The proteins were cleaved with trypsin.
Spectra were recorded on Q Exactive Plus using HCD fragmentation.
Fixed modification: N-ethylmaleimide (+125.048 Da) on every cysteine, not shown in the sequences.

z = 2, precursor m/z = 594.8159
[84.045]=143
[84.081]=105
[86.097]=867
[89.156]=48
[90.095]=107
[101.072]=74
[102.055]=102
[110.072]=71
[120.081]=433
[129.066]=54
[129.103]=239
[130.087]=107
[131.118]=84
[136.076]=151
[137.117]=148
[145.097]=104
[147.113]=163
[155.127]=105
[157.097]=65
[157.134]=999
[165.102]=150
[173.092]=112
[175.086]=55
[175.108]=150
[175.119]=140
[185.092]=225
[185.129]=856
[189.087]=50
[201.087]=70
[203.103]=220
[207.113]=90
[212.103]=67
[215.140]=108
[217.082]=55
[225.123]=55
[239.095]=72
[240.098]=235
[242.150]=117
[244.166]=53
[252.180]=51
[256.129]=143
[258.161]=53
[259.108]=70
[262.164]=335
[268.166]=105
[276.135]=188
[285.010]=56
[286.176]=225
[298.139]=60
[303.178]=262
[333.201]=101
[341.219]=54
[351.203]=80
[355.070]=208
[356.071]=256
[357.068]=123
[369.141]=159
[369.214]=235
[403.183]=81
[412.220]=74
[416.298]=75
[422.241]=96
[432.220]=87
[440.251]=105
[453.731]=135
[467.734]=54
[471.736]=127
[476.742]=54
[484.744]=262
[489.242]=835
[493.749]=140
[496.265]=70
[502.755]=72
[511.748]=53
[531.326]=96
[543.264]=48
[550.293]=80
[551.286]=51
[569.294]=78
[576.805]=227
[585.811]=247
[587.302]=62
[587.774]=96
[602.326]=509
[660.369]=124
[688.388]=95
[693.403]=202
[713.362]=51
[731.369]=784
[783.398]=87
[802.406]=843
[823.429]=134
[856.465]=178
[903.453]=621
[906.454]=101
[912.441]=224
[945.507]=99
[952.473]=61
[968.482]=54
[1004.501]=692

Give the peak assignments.
a(2)+ = 157.134, imm(L/I) = 86.097, b(2)+ = 185.129, y(7)+ = 802.406, y(4)+ = 489.242, y(6)+ = 731.369, y(9)+ = 1004.501, y(8)+ = 903.453, y(5)+ = 602.326, y(2)+ = 303.178, p-H2O++ = 585.811, b(4)-H2O+ = 369.214, int TT-H2O = 185.092, b(3)+ = 286.176, int TT = 203.103, int TT-CO = 175.108, imm(E-H2O) = 84.045, y(1)+ = 175.119, y(9)-H2O++ = 493.749, int TA = 173.092, int LT = 215.140, b(5)-H2O+ = 440.251, b(3)-H2O+ = 268.166, int TA-CO = 145.097, imm(E) = 102.055, y(3)+ = 432.220, int TTAE = 403.183, y(10)-H2O++ = 550.293, b(6)-H2O+ = 569.294, imm(Q) = 101.072, y(9)++ = 502.755, int AE = 201.087, b(6)+ = 587.302, y(6)-H2O+ = 713.362

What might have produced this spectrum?
ALTTAELGEQR (prob. 99%)

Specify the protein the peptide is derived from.
RE24176p (Dmel\CG2201, Q8IMF4), residues 242 to 252.

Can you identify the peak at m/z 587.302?
m/z 587.302 = b(6)+; the first 6 residues (ALTTAE), charge 1+.